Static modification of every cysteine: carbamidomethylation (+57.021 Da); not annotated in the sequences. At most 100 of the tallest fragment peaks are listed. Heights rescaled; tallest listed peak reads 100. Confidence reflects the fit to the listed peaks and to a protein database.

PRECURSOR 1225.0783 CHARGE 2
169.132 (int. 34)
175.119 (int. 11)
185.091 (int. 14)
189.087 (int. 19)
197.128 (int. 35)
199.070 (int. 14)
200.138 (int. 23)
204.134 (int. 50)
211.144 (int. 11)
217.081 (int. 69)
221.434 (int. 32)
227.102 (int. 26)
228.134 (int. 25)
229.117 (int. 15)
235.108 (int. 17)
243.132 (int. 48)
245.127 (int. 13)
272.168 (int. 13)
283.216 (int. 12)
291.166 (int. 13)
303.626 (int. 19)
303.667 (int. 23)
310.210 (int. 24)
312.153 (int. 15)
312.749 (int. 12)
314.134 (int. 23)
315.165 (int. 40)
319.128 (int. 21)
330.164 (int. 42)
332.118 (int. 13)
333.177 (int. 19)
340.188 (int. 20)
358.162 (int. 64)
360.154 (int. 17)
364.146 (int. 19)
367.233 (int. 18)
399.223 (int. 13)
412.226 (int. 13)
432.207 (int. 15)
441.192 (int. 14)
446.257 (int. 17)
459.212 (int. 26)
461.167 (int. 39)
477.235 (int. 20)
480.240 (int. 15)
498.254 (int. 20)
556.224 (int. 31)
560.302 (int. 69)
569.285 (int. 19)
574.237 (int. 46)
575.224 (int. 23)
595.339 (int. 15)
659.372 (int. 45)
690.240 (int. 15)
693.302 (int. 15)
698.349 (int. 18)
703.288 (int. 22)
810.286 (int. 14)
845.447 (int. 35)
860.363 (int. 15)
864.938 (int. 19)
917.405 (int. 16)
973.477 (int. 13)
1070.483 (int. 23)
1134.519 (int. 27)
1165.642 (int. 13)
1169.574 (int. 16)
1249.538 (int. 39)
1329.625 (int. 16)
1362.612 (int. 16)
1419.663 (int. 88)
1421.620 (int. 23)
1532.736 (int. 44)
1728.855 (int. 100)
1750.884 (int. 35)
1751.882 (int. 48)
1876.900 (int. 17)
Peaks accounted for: 1728.86 [y15], 1419.66 [y12], 217.08 [b2], 560.30 [y5], 358.16 [internal-LED], 204.13 [y2], 243.13 [internal-EL], 574.24 [b5], 659.37 [y6], 1532.74 [y13], 330.16 [b3], 315.17 [y3-H2O], 1249.54 [y10], 845.45 [y7], 197.13 [internal-PV], 169.13 [internal-PV-CO], 556.22 [b5-H2O], 1134.52 [y9], 459.21 [b4], 228.13 [internal-NL], 310.21 [internal-PVL], 575.22 [internal-CEWV], 200.14 [internal-NL-CO], 703.29 [b6-H2O], 333.18 [y3], 189.09 [a2], 864.94 [y15++], 367.23 [internal-PVLG], 360.15 [internal-DFP], 446.26 [y4], 1362.61 [y11], 595.34 [internal-PVLGID], 312.15 [b3-H2O], 229.12 [internal-ID], 441.19 [b4-H2O], 199.07 [b2-H2O], 399.22 [internal-LGID], 245.13 [internal-FP]
Ranking:
1. SELEDFPVLGIDCEWVNLEGK (0.99)
Molecular formula: C109H165N25O37S
Calculated monoisotopic mass: 2448.1519 Da
Cleavages seen: 16 of 20
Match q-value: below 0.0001
From protein: Exonuclease 3'-5' domain-containing protein 2 (EXD2, Q9NVH0)
Protein positions: 97-117
Protein's organism: Homo sapiens

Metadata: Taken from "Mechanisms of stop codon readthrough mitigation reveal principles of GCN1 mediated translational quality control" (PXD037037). The study's record names Caenorhabditis elegans and Homo sapiens. Peptides were generated by digestion with trypsin. Fragmentation was carried out by HCD, with Q Exactive HF as the instrument.